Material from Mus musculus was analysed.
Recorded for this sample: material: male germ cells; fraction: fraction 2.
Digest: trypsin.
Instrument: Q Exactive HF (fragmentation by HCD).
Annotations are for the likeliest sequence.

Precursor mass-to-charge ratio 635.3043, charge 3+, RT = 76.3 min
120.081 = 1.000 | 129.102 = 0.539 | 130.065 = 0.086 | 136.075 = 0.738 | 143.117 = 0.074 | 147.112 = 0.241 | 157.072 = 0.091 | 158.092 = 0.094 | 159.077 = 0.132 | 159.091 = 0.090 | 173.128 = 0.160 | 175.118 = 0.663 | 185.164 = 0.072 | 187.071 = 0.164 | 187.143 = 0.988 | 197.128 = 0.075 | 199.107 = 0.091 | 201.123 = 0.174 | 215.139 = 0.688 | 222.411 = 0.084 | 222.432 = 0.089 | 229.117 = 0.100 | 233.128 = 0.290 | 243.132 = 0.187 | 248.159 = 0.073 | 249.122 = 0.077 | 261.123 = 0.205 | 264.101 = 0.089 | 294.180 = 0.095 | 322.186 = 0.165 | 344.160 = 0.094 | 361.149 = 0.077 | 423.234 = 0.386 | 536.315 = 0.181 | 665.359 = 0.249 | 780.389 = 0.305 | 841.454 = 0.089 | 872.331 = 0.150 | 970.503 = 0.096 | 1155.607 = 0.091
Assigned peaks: 175.118 y1, 322.186 y2, 423.234 y3, 536.315 y4, 665.359 y5, 215.139 b2, 780.389 b7, 158.092 y1-NH3, 197.128 b2-H2O, 187.143 a2, 159.077 internal TG, 233.128 internal PY-CO, 243.132 internal EL, 249.122 internal TF, 261.123 internal PY, 120.081 immonium F, 136.075 immonium Y
Proposed peptide: TLFPYTGTNEDELTFR - 90%
Molecular formula: C86H126N20O29
Calculated mass: 1902.9000 Da
Precursor error: -4.7 ppm
Backbone bonds with an ion: 7 of 15
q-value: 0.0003
Protein match: CD2-associated protein (Cd2ap, Q9JLQ0)
Position in protein: 276-291
Neutral mass: 1902.891 Da
Order not shown by the fragments: T1-L2, F3-G7, T8-D11